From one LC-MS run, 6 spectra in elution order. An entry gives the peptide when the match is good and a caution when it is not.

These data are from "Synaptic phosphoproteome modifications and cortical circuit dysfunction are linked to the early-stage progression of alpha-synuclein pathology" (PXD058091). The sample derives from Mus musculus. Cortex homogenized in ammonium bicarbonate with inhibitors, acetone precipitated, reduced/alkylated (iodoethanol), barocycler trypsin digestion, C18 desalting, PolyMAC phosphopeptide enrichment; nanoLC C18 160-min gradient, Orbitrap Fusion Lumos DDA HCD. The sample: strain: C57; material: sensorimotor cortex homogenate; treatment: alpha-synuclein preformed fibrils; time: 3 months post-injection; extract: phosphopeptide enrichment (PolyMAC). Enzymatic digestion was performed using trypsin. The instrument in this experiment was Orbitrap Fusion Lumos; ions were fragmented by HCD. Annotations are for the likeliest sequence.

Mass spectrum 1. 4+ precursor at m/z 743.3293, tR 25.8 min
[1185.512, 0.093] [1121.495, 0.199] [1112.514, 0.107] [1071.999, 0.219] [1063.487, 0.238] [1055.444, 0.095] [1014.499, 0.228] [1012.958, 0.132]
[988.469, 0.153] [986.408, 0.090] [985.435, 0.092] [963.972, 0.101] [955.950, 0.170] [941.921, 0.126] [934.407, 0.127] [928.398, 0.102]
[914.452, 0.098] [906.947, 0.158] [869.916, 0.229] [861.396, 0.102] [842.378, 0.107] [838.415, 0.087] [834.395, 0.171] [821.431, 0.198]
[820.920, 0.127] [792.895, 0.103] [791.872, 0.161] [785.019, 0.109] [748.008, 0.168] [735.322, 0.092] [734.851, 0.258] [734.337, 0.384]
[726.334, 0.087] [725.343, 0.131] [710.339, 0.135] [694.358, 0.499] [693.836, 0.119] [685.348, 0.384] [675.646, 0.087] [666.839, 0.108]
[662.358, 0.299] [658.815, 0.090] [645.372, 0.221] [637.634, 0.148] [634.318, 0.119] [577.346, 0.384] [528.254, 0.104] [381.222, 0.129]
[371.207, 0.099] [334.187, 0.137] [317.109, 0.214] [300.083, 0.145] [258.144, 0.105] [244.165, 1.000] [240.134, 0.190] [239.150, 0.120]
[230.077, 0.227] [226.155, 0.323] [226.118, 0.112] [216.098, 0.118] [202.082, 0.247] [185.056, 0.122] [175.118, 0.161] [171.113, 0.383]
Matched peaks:
  244.165 y2 +PK
  381.222 y3 +H
  577.346 y5 +PV
  658.815 y11(2+)
  791.872 y13(2+) +HE
  528.254 y13(3+)
  869.916 y15(2+) +GV
  955.950 y17(2+) +GD
  637.634 y17(3+)
  1012.958 y18(2+) +N
  675.646 y18(3+)
  1063.487 y19(2+) +T
  1185.512 y21(2+) +ED
  171.113 b2 +AV
  258.144 b3 +S
  226.155 y2-18
  726.334 y6-18
  820.920 y15-98(2+)
  861.396 y15-17(2+)
  906.947 y17-98(2+)
  963.972 y18-98(2+)
  1014.499 y19-98(2+)
  1071.999 y20-98(2+)
  240.134 b3-18
  202.082 int. SN
  216.098 int. TN
  230.077 int. ND
  317.109 int. SND
  334.187 int. PVH
Interpretation: AVSNDNEDTNGDGVHEITSRDS(+79.97)PVHPK [probable, 90%] / AVSNDNEDTNGDGVHEITS(+79.97)RDSPVHPK [unlikely, 5%]
The doubt is over which residue is modified.
Protein's organism: Mus musculus

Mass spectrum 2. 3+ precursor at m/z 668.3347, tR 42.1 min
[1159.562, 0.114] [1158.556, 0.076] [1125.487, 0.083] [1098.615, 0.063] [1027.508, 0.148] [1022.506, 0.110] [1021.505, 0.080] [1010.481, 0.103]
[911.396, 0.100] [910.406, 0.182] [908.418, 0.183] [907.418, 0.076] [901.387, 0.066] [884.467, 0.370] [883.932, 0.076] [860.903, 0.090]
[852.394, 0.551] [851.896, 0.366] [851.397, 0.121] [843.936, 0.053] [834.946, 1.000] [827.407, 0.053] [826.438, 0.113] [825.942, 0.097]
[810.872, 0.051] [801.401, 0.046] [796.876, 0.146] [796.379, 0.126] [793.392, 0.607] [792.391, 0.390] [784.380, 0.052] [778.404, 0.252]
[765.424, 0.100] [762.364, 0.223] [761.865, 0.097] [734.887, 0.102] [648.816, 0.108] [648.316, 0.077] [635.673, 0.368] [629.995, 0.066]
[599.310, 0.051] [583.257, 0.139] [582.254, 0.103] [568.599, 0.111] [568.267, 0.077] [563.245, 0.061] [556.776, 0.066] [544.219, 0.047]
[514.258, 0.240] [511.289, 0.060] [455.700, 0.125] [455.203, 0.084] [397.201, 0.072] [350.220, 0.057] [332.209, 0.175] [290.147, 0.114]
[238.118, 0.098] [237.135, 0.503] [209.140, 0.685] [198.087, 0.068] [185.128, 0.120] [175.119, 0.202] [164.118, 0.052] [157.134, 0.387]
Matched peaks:
  175.119 y1 +R
  1125.487 y8
  563.245 y8(2+)
  883.932 y15(2+)
  237.135 b2 +HV
  350.220 b3 +L
  765.424 b8
  1027.508 y8-98
  514.258 y8-98(2+)
  599.310 y10-98(2+)
  734.887 y13-98(2+)
  778.404 y14-98(2+)
  834.946 y15-98(2+)
  332.209 b3-18
  209.140 a2
  635.673 precursor-98(3+)
Interpretation: HVLSGTLGIPEHTYRS(+79.97)R [likely, 70%] / HVLSGTLGIPEHT(+79.97)YRSR [unlikely, 30%]
The doubt is over which residue is modified.
Protein's organism: Mus musculus

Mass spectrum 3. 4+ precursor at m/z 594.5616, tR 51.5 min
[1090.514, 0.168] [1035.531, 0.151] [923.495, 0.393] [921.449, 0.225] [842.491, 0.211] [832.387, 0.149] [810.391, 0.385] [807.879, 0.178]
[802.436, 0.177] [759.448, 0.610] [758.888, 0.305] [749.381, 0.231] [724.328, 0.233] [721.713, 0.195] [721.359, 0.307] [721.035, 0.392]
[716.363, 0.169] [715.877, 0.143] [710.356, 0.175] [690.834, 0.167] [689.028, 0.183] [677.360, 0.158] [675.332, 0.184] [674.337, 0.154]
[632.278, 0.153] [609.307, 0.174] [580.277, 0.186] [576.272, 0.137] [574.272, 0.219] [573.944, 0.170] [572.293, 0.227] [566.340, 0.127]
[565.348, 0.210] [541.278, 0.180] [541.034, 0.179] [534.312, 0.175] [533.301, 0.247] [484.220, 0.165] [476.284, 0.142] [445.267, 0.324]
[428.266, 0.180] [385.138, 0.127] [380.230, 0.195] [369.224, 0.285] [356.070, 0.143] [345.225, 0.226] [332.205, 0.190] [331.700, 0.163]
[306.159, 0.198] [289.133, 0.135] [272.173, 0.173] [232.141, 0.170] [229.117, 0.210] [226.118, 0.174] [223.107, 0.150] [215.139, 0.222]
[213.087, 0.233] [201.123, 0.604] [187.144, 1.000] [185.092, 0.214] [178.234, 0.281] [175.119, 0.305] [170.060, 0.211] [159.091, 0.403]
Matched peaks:
  175.119 y1 +R
  272.173 y2 +P
  369.224 y3 +P
  565.348 y5 +PV
  331.700 y6(2+) +P
  759.448 y7 +P
  380.230 y7(2+)
  715.877 y12(2+)
  721.035 y19(3+)
  215.139 b2 +TL
  842.491 y8-98
  187.144 a2
Interpretation: TLPSSSC(+57.02)LVAYKKT(+79.97)PPPVPPR [possible, 55%] / TLPSSSC(+57.02)LVAY(+79.97)KKTPPPVPPR [unlikely, 25%]
The doubt is over which residue is modified.
Protein's organism: Mus musculus

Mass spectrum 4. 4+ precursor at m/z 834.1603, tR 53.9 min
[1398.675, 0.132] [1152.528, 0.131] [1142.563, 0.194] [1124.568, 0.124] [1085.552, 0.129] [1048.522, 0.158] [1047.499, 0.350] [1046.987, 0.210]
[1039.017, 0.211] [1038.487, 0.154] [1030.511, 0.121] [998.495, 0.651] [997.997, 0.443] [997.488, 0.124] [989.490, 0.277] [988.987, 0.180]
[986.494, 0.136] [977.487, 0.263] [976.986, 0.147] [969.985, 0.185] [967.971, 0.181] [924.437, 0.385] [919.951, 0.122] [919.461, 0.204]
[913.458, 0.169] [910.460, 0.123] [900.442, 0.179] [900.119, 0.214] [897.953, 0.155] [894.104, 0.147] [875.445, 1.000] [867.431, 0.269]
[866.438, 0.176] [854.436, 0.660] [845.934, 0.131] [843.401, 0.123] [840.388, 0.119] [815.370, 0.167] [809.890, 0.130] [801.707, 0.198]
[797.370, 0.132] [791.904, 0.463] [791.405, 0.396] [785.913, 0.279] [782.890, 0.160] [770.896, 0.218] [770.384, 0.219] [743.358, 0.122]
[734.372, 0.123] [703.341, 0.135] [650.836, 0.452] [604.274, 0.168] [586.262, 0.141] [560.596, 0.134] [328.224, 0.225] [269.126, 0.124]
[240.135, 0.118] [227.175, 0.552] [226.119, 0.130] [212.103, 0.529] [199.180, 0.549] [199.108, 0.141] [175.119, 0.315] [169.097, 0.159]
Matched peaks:
  175.119 y1 +R
  650.836 y10(2+)
  840.388 y13(2+) +PTT(+79.97)
  560.596 y13(3+)
  924.437 y15(2+) +PA
  1046.987 y18(2+) +GTS
  227.175 b2 +LL
  328.224 b3 +T
  791.405 y13-98(2+)
  875.445 y15-98(2+)
  997.997 y18-98(2+)
  997.488 b10-17
  1124.568 b11-18
  199.180 a2
  269.126 int. NPG
  586.262 int. PNPGYG
  604.274 int. PGYGTQ
  791.904 y13-98(2+)+i
  998.495 y18-98(2+)+i
Interpretation: LLTPNPGYGTQVGTSPAPTT(+79.97)PTEEEDLRRR [possible, 60%] / LLTPNPGYGTQVGTSPAPT(+79.97)TPTEEEDLRRR [unlikely, 25%]
The doubt is over which residue is modified.
Protein's organism: Mus musculus

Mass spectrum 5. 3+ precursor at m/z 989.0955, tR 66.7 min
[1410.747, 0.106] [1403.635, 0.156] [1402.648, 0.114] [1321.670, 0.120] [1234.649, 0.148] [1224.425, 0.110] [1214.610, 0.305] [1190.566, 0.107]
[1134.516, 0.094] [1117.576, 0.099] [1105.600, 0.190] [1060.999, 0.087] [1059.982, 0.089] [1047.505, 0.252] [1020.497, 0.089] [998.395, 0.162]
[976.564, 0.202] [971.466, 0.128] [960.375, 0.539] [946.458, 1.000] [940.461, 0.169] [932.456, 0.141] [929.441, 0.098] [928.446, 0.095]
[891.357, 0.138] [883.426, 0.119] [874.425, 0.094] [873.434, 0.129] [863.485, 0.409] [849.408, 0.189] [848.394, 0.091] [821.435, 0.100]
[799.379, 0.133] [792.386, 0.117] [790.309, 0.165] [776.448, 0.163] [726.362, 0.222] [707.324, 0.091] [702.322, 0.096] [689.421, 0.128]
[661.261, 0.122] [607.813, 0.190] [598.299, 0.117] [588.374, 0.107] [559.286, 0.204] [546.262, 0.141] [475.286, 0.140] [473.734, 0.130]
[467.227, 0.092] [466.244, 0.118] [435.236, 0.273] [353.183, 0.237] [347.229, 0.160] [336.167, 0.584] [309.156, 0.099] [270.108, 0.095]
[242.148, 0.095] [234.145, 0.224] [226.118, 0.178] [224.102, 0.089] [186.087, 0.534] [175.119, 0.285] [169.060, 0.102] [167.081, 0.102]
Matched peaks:
  234.145 y2 +SK
  347.229 y3 +L
  475.286 y4 +Q
  588.374 y5 +L
  689.421 y6 +T
  776.448 y7 +S
  863.485 y8 +S
  976.564 y9 +L
  1105.600 y10 +E
  1234.649 y11 +E
  1321.670 y12 +S
  661.261 b5
  790.309 b6 +E
  891.357 b7 +T
  960.375 b8-98
  1224.425 b10-18
Interpretation: (+42.01)-MEDSRETS(+79.97)PSSNNSSEELSSTLQLSK [probable, 90%]
Protein's organism: Mus musculus

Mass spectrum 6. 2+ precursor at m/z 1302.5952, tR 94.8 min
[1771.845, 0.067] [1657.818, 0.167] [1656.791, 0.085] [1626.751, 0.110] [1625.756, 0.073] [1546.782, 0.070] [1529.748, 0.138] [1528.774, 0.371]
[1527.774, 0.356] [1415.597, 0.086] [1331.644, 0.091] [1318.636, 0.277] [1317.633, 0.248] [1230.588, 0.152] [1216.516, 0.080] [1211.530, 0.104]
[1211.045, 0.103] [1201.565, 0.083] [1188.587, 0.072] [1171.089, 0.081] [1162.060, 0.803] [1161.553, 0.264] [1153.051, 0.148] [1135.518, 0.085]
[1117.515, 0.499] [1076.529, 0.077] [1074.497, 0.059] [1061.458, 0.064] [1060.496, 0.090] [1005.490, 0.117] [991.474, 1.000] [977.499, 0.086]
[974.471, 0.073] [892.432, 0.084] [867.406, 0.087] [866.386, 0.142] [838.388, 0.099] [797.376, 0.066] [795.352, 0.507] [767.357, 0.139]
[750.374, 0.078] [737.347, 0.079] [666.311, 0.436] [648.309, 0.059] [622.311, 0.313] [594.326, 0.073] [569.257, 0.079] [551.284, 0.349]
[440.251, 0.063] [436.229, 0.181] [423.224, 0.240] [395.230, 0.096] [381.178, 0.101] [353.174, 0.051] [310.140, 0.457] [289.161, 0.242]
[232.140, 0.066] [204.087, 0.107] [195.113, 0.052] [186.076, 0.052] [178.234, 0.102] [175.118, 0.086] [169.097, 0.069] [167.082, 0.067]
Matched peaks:
  175.118 y1 +R
  232.140 y2 +G
  289.161 y3 +G
  436.229 y4 +F
  622.311 y5 +W
  750.374 y6 +Q
  991.474 y9 +PGS
  1415.597 y13
  1625.756 y15 +PL
  1060.496 y10-98
  1117.515 y11-98
  1230.588 y12-98
  1317.633 y13-98
  1527.774 y15-98
  1656.791 y16-98
  1771.845 y17-98
  1161.553 y22-98(2+)
  1201.565 y22-18(2+)
  167.082 b2-18
  310.140 int. PPD
  381.178 int. APPD
  423.224 int. PPDL
  551.284 int. PPDLQ
  569.257 int. PDLQD
  666.311 int. PPDLQD
  1318.636 y13-98+i
  1528.774 y15-98+i
  1626.751 y15+i
Interpretation: (+42.01)-AAPPDLQDEPLSLGS(+79.97)PGSQWFGGR [confident, 99%]
Protein's organism: Mus musculus